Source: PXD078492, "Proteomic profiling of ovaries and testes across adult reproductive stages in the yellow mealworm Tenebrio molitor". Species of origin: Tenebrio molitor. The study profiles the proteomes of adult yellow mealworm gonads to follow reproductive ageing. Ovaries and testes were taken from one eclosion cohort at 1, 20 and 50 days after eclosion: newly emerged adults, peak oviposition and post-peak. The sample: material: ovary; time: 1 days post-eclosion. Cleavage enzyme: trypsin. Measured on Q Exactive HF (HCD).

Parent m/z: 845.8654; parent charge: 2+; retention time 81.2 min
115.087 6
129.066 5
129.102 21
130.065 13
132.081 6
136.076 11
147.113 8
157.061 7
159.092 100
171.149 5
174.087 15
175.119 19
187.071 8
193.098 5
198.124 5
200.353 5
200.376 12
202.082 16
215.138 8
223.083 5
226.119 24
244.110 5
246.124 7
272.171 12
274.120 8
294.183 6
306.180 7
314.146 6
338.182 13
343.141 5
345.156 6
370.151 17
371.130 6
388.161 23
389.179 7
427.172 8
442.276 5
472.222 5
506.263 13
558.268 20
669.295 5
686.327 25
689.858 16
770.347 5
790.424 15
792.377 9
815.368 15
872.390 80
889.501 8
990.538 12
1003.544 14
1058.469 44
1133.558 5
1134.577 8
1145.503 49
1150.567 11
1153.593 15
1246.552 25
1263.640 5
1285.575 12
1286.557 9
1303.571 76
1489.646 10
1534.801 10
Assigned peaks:
  175.119 y(1) +R
  338.182 y(2) +Y
  558.268 y(4) +GY
  686.327 y(5) +Q
  815.368 y(6) +E
  872.390 y(7) +G
  1058.469 y(8) +W
  1145.503 y(9) +S
  1246.552 y(10) +T
  1303.571 y(11) +G
  1489.646 y(12) +W
  202.082 b(2) +NS
  388.161 b(3) +W
  669.295 y(5)-NH3
  370.151 b(3)-H2O
  427.172 b(4)-H2O
  174.087 a(2)
  187.071 int GE
  244.110 int WG
  246.124 int SW-CO
  274.120 int SW
  345.156 int WGT
  136.076 imm(Y)
  159.092 imm(W)
Likeliest peptide: NSWGTSWGEQGYYR (0.99)
Modified residues: none | Molecular formula: C76H99N21O24 | Error: -0.6 ppm | Matched intensity: 63% | Bond coverage: 11 of 13 | Precursor neutral mass: 1689.716 Da | Order taken from the database: N1-S2, G11-Y12